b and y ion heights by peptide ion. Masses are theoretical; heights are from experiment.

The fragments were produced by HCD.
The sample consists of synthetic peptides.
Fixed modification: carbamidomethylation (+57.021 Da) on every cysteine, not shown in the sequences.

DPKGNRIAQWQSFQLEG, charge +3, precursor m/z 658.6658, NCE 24
205.082 ... 10 y2
213.087 ... 3 b2
318.166 ... 13 y3
583.807 ... 4 b10++
647.836 ... 18 b11++
691.352 ... 28 b12++
764.886 ... 28 b13++
828.916 ... 100 b14++
885.458 ... 38 b15++

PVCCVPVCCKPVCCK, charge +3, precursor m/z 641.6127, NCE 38
147.113 ... 10 y1
197.128 ... 48 b2
307.143 ... 24 y2
357.159 ... 67 b3
467.174 ... 46 y3
517.190 ... 44 b4
556.229 ... 11 y8++
566.242 ... 7 y4
605.764 ... 2 y9++
616.258 ... 29 b5
654.290 ... 25 y10++
663.295 ... 100 y5
703.824 ... 4 y11++
713.311 ... 4 b6
791.390 ... 11 y6
951.421 ... 13 y7
1111.452 ... 18 y8
1210.520 ... 3 y9
1307.573 ... 29 y10
1406.641 ... 2 y11

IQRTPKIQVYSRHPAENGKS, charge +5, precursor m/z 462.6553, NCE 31
106.050 ... 49 y1
234.145 ... 5 y2
242.150 ... 7 b2
242.154 ... 7 b6+++
250.153 ... 2 b4++
291.166 ... 5 y3
351.674 ... 38 y7++
362.727 ... 12 b6++
398.251 ... 4 b3
405.209 ... 9 y4
419.269 ... 11 b7++
483.298 ... 14 b8++
490.956 ... 24 b12+++
498.254 ... 2 y9++
499.299 ... 8 b4
532.832 ... 11 b9++
534.252 ... 17 y5
536.642 ... 100 b13+++
541.771 ... 12 y10++
568.993 ... 3 b14+++
592.672 ... 13 b15+++
605.289 ... 11 y6
623.302 ... 13 y11++
635.687 ... 11 b16+++
672.836 ... 4 y12++
673.701 ... 5 b17+++
692.708 ... 4 b18+++
702.342 ... 4 y7
724.446 ... 12 b6
735.931 ... 29 b12++
804.460 ... 5 b13++
837.531 ... 3 b7

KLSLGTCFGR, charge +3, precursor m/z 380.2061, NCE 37
175.119 ... 100 y1
232.140 ... 70 y2
242.186 ... 19 b2
270.123 ... 3 y4++
329.218 ... 15 b3
379.209 ... 98 y3
442.302 ... 6 b4
499.324 ... 15 b5
539.240 ... 46 y4
600.372 ... 3 b6
640.287 ... 2 y5
697.309 ... 2 y6

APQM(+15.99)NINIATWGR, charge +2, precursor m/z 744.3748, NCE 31
169.097 ... 16 b2
175.119 ... 13 y1
232.140 ... 20 y2
297.156 ... 14 b3
418.220 ... 26 y3
444.191 ... 10 b4
519.267 ... 34 y4
558.234 ... 8 b5
590.305 ... 72 y5
660.330 ... 4 y11++
671.318 ... 8 b6
703.389 ... 28 y6
708.856 ... 79 y12++
785.361 ... 5 b7
817.432 ... 100 y7
898.445 ... 5 b8
930.516 ... 34 y8
969.482 ... 2 b9
1044.558 ... 58 y9
1070.530 ... 2 b10
1191.594 ... 31 y10
1319.652 ... 25 y11

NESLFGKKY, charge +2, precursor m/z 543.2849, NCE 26
182.081 ... 20 y1
244.093 ... 69 b2
310.176 ... 17 y2
331.125 ... 15 b3
388.701 ... 1 b7++
421.742 ... 19 y7++
438.271 ... 3 y3
444.209 ... 8 b4
452.748 ... 18 b8++
486.263 ... 23 y8++
495.293 ... 19 y4
591.277 ... 7 b5
642.361 ... 43 y5
648.299 ... 2 b6
755.445 ... 24 y6
776.394 ... 8 b7
842.477 ... 100 y7
904.489 ... 14 b8
971.520 ... 4 y8

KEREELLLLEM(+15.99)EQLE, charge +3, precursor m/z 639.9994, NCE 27
148.060 ... 79 y1
261.145 ... 58 y2
449.753 ... 9 b7++
506.295 ... 16 b8++
562.837 ... 15 b9++
627.359 ... 19 b10++
700.876 ... 20 b11++
765.398 ... 14 b12++
829.427 ... 32 b13++
830.927 ... 100 y13++
885.969 ... 8 b14++
898.499 ... 5 b7
1011.583 ... 5 b8
1253.710 ... 3 b10

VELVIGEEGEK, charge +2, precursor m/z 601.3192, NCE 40
147.113 ... 19 y1
229.118 ... 100 b2
276.155 ... 5 y2
333.177 ... 26 y3
342.202 ... 32 b3
441.271 ... 3 b4
462.219 ... 19 y4
591.262 ... 5 y5
648.284 ... 38 y6
761.368 ... 37 y7
860.436 ... 14 y8
973.520 ... 10 y9
1102.563 ... 2 y10

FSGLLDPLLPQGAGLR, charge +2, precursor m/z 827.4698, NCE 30
175.119 ... 8 y1
235.108 ... 6 b2
288.203 ... 1 y2
292.129 ... 21 b3
345.224 ... 3 y3
405.213 ... 18 b4
473.283 ... 8 y5
511.311 ... 7 y10++
518.297 ... 6 b5
601.342 ... 2 y6
633.324 ... 10 b6
698.394 ... 77 y7
730.377 ... 2 b7
811.478 ... 13 y8
843.461 ... 7 b8
924.562 ... 5 y9
956.545 ... 5 b9
1021.615 ... 100 y10
1136.642 ... 35 y11
1249.726 ... 14 y12

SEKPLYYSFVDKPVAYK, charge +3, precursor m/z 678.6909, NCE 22
147.113 ... 6 y1
217.082 ... 7 b2
310.176 ... 4 y2
345.177 ... 8 b3
353.218 ... 9 y6++
381.213 ... 2 y3
410.732 ... 4 y7++
442.230 ... 1 b4
460.266 ... 4 y8++
484.740 ... 2 b8++
533.800 ... 4 y9++
555.314 ... 2 b5
577.334 ... 11 y5
658.848 ... 4 y11++
705.429 ... 4 y6
718.377 ... 6 b6
729.369 ... 1 b12++
740.380 ... 6 y12++
796.922 ... 3 y13++
820.456 ... 12 y7
845.448 ... 100 y14++
862.948 ... 7 b15++
881.440 ... 4 b7
909.495 ... 10 y15++
919.525 ... 7 y8
944.480 ... 7 b16++
968.472 ... 2 b8
1066.593 ... 2 y9
1115.541 ... 3 b9
1153.625 ... 2 y10
1214.609 ... 1 b10
1329.636 ... 4 b11

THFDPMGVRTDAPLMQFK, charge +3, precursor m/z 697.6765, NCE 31
147.113 ... 27 y1
239.114 ... 100 b2
294.181 ... 25 y2
386.182 ... 18 b3
422.240 ... 8 y3
501.209 ... 21 b4
553.280 ... 7 y4
629.288 ... 4 b11++
664.806 ... 9 b12++
713.333 ... 3 b13++
763.417 ... 6 y6
769.875 ... 12 b14++
795.910 ... 84 y14++
834.454 ... 8 y7
835.395 ... 19 b15++
853.424 ... 17 y15++
899.424 ... 7 b16++
926.958 ... 38 y16++

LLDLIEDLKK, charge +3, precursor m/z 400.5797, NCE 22
147.113 ... 4 y1
194.650 ... 3 y3++
227.175 ... 17 b2
252.163 ... 1 y4++
275.208 ... 2 y2
316.684 ... 1 y5++
342.202 ... 13 b3
373.226 ... 9 y6++
388.292 ... 3 y3
429.768 ... 14 y7++
455.286 ... 5 b4
487.282 ... 100 y8++
503.319 ... 8 y4
543.824 ... 57 y9++
568.370 ... 1 b5
632.361 ... 24 y5
745.445 ... 20 y6
812.440 ... 1 b7
858.529 ... 3 y7
973.556 ... 2 y8

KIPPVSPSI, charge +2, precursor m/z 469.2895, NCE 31
132.102 ... 28 y1
219.134 ... 23 y2
242.186 ... 22 b2
316.187 ... 72 y3
339.239 ... 9 b3
403.219 ... 25 y4
436.292 ... 2 b4
535.360 ... 16 b5
599.340 ... 19 y6
622.392 ... 43 b6
696.393 ... 100 y7
806.477 ... 24 b8